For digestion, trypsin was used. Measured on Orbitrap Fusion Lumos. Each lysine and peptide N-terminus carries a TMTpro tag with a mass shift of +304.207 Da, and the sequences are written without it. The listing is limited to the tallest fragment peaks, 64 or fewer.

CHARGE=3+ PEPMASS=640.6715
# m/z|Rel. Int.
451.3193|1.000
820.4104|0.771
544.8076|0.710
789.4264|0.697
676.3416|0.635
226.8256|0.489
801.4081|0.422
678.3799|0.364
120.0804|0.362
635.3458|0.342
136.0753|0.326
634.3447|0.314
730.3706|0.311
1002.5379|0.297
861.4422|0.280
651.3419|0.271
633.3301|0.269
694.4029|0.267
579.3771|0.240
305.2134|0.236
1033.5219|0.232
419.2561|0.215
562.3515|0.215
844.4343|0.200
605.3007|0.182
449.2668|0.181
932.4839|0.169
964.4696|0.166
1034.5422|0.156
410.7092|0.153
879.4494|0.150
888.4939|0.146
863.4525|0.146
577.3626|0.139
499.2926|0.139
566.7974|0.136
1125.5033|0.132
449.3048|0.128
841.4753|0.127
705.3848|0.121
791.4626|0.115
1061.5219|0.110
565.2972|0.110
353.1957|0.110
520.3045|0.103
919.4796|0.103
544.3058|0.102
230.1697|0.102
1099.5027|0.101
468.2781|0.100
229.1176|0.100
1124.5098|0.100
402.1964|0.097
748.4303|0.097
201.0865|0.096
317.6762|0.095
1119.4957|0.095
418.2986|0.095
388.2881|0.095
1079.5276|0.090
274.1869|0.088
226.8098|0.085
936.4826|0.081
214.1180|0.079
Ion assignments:
m/z 451.32: y1 +K
m/z 579.38: y2 +Q
m/z 694.40: y3 +D
m/z 841.48: y4 +F
m/z 449.27: b2 +GS
m/z 651.34: b3 +W[Oxidation]
m/z 879.45: b5 +LD
m/z 1079.53: b7 +AE
m/z 562.35: y2-NH3
m/z 633.33: b3-H2O
m/z 861.44: b5-H2O
m/z 932.48: b6-H2O
m/z 1061.52: b7-H2O
m/z 120.08: imm F
m/z 305.21: intact tag
ID: GSW[Oxidation]LDAEFDQK (leaning, 70%)
Neutral mass: 1918.993 Da